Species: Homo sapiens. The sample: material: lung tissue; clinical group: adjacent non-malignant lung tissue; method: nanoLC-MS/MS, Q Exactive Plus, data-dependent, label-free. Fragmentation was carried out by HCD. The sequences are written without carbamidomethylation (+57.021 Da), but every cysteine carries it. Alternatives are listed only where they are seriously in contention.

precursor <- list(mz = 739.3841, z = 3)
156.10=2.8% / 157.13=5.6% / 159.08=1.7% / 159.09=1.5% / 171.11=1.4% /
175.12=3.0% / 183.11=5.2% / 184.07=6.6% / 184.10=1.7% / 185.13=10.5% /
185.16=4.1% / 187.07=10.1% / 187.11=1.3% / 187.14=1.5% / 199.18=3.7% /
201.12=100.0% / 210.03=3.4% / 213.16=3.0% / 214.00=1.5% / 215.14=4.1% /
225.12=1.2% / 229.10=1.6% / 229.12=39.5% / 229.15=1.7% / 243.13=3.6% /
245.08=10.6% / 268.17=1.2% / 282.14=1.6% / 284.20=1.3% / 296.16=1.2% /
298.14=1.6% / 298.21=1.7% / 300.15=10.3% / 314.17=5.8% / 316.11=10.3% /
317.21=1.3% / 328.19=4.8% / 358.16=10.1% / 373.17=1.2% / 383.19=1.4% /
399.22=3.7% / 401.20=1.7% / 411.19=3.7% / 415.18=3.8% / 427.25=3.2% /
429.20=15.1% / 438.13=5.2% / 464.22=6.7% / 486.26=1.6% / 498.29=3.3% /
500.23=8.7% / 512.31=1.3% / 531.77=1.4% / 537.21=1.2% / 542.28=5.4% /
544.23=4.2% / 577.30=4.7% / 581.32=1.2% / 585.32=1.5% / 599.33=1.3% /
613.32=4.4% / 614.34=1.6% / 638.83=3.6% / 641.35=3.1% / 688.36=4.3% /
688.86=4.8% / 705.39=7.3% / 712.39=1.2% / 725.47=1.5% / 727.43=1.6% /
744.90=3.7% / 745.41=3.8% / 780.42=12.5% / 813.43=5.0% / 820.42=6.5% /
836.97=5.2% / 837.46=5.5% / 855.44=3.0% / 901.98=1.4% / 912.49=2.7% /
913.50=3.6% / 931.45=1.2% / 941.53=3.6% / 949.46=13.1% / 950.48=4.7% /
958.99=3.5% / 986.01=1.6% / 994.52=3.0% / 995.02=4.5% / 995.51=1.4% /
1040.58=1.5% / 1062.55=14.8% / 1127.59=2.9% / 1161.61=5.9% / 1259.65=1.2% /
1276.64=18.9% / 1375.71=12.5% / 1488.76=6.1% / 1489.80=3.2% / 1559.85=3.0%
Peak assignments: 464.22 is y4, 577.30 is y5, 705.39 is y6, 820.42 is y7, 949.46 is y8, 1062.55 is y9, 531.77 is y9++, 1161.61 is y10, 581.32 is y10++, 1276.64 is y11, 638.83 is y11++, 1375.71 is y12, 688.36 is y12++, 744.90 is y13++, 1559.85 is y14, 780.42 is y14++, 836.97 is y15++, 958.99 is y17++, 994.52 is y18++, 229.12 is b2, 300.15 is b3, 415.18 is b4, 544.23 is b5, 931.45 is y8-H2O, 950.48 is y17-NH3++, 986.01 is y18-NH3++, 282.14 is b3-H2O, 201.12 is a2, 157.13 is int. LA-CO, 159.08 is int. AD-CO, 185.13 is int. LA, 185.16 is int. LV-CO, 187.07 is int. AD, 213.16 is int. LV, 215.14 is int. EL-CO, 225.12 is int. EL-H2O, 243.13 is int. EL, 245.08 is int. DE, 284.20 is int. ALV, 296.16 is int. ELA-H2O, 298.21 is int. LAL, 314.17 is int. ELA, 316.11 is int. ADE, 328.19 is int. LVD, 358.16 is int. DEL, 373.17 is int. EDK, 399.22 is int. ALVD, 427.25 is int. ELAL, 429.20 is int. LADE, 486.26 is int. IEDK, 688.86 is y12++ iso1, 745.41 is y13++ iso1, 995.02 is y18++ iso1
Match: DLADELALVDVIEDKLKGEM
Conf.: high
Chemical formula: C96H162N22O35S
Mass error: +0.5 ppm
Share of listed intensity explained: 77%
Bond coverage: 15 of 19
From protein: L-lactate dehydrogenase A chain (LDHA, P00338)
Taxon: Homo sapiens
Precursor neutral mass: 2215.130 Da
Residues the ladder does not order: D1-L2, K17-M20